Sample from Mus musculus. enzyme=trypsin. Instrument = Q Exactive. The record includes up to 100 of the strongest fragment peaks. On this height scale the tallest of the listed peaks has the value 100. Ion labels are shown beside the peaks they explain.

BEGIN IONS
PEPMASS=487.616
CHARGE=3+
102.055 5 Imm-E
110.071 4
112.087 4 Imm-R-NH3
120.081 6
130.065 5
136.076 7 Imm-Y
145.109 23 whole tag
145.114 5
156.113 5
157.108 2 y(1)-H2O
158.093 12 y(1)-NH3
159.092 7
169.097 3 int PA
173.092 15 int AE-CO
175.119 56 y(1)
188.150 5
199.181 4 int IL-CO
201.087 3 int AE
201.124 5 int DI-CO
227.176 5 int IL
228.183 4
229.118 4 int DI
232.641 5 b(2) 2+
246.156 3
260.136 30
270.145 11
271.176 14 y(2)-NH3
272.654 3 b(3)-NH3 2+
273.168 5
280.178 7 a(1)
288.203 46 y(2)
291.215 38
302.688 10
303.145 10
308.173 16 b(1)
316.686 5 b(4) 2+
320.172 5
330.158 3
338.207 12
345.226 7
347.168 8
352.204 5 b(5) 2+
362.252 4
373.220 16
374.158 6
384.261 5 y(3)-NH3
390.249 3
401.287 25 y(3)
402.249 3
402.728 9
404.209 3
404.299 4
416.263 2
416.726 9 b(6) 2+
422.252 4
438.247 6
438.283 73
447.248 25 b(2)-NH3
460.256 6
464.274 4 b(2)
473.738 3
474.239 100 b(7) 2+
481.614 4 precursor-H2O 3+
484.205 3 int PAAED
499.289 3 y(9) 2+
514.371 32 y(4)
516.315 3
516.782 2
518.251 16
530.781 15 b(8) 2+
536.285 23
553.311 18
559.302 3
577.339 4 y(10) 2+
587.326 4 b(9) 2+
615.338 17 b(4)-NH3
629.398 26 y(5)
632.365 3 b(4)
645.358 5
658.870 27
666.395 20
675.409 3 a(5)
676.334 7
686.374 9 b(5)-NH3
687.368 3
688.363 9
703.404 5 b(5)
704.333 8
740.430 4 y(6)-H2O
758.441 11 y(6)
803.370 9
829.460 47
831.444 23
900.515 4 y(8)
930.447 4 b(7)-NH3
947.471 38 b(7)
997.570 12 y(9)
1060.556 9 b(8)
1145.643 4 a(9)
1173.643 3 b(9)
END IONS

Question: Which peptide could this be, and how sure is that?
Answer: [+144.1021]-YRPAAEDILLR - very strong

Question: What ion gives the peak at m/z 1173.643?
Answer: m/z 1173.643 corresponds to b(9), i.e. the first 9 residues (YRPAAEDIL), charge 1+.